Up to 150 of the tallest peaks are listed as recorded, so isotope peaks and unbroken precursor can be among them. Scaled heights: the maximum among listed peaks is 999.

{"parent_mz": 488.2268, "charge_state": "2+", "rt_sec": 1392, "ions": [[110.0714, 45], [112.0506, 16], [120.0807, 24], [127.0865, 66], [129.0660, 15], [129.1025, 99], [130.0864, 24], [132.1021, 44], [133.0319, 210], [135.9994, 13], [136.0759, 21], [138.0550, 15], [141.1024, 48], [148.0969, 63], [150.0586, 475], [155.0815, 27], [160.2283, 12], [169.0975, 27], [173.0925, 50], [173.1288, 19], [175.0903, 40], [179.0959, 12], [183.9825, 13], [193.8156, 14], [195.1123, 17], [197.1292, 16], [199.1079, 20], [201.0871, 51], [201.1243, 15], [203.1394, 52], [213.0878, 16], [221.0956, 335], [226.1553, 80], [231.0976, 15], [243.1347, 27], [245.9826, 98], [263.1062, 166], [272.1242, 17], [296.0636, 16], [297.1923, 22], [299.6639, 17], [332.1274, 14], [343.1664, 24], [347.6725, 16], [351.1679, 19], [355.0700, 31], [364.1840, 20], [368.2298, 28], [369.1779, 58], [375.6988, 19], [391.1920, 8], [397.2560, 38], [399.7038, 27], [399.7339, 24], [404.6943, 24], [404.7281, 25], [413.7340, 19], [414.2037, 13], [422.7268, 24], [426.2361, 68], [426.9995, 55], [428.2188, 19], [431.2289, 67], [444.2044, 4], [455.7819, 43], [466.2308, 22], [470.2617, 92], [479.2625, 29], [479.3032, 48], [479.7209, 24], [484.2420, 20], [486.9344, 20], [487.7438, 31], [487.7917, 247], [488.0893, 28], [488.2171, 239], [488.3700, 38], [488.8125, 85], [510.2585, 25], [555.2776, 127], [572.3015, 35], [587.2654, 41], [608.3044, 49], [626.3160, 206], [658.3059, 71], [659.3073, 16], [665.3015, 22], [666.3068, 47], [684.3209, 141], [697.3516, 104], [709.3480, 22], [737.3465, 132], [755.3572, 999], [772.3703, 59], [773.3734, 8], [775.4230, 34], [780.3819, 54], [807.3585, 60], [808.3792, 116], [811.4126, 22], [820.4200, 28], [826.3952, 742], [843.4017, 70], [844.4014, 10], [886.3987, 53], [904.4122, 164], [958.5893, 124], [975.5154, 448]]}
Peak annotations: 150.0586: y1+ | 221.0956: y2+ | 807.3585: y7+ | 904.4122: y8+ | 169.0975: b2+ | 297.1923: b3+ | 426.2361: b4+ | 555.2776: b5+ | 626.3160: b6+ | 755.3572: b7+ | 826.3952: b8+ | 332.1274: y3-H2O+ | 886.3987: y8-H2O+ | 608.3044: b6-H2O+ | 737.3465: b7-H2O+ | 369.1779: b7-H2O++ | 808.3792: b8-H2O+ | 404.6943: b8-H2O++ | 141.1024: a2+ | 173.0925: EA-CO internal | 201.0871: EA internal | 226.1553: PK internal | 272.1242: AEA internal | 484.2420: PKEE internal | 684.3209: PKEEAE internal
First choice: APKEEAEAM
Confidence in the match: high
Elemental formula: C40H66N10O16S | Calculated mass: 974.4379 Da | Source protein: Ashwin (C2orf49, Q9BVC5) | Residues: 206-214 | Taxon: Homo sapiens | Neutral mass: 974.439 Da | Residues whose order the peaks leave open: none

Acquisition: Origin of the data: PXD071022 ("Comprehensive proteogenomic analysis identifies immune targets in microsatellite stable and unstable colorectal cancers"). The sample was sourced from Homo sapiens. The sample: material: primary tumor tissue (colon); clinical group: colorectal adenocarcinoma; extract: HLA class I peptides (W6/32 immunoprecipitation). Proteolytic digestion was not part of the sample preparation. Instrument | Orbitrap Ascend.